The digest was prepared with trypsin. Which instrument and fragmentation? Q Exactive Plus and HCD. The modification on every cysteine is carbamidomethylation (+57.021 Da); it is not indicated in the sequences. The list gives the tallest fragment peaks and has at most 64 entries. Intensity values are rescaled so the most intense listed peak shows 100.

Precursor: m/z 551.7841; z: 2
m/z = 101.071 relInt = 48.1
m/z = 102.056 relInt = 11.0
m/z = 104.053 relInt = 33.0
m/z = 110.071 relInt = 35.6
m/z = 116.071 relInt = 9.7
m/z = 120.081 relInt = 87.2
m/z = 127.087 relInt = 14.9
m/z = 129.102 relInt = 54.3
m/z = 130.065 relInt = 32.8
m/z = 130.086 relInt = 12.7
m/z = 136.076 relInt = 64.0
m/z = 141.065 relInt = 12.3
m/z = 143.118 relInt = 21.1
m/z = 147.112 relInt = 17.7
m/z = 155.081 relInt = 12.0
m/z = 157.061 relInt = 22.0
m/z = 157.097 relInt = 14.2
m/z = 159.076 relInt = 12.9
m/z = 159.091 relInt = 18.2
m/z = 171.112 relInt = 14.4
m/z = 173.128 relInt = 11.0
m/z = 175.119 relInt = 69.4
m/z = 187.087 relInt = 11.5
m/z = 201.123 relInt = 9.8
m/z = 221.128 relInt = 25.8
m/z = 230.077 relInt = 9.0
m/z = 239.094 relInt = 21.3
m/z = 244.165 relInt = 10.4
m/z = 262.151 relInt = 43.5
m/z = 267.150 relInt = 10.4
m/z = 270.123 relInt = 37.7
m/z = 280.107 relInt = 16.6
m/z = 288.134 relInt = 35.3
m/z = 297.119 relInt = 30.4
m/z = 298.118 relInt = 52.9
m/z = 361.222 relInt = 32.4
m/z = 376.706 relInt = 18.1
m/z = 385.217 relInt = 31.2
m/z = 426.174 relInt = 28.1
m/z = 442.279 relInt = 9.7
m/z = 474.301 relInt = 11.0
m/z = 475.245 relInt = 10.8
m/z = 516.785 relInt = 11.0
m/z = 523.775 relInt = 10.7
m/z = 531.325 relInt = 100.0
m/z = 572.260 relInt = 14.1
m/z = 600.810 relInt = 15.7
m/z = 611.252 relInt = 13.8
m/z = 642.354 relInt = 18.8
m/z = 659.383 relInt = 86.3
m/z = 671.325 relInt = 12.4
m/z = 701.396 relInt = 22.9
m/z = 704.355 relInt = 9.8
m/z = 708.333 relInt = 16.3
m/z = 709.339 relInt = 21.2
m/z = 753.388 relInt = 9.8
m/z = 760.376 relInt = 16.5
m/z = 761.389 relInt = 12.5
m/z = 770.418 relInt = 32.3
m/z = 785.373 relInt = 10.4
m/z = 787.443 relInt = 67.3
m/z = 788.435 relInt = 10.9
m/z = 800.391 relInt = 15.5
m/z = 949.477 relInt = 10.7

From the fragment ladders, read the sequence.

The precursor ion (m/z 551.7841, charge 2+) has a neutral mass of 1101.554 Da.

y series, C-terminal end first, starting from the mass of water plus a proton (19.018):
y1 175.119: +156.101 = R
y2 262.151: +87.032 = S
y3 361.222: +99.071 = V
y4 474.301: +113.079 = L/I
y5 531.325: +57.024 = G
y6 659.383: +128.058 = Q
y7 787.443: +128.060 = Q
From the last y ion to the whole peptide (MH+): 315.12 = possibly E + W (order not shown)

Combined: <gap 315.12>QQGLVSR. These steps give only the mass of each gap. Read L as L or I.

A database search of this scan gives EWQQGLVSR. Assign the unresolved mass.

- EW: calculated 315.122, observed 315.12
Peptide mass: 1101.557 Da (calculated).

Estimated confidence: 99%
Interpreted peaks:
101.071: imm Q
102.056: a1
143.118: internal GL-CO
159.091: imm W
171.112: internal GL
175.119: y1
262.151: y2
288.134: a2
298.118: b2-H2O
361.222: y3
385.217: y7-H2O(2+)
426.174: b3-H2O
474.301: y4
531.325: y5
611.252: b5-H2O
642.354: y6-NH3
659.383: y6
770.418: y7-NH3
787.443: y7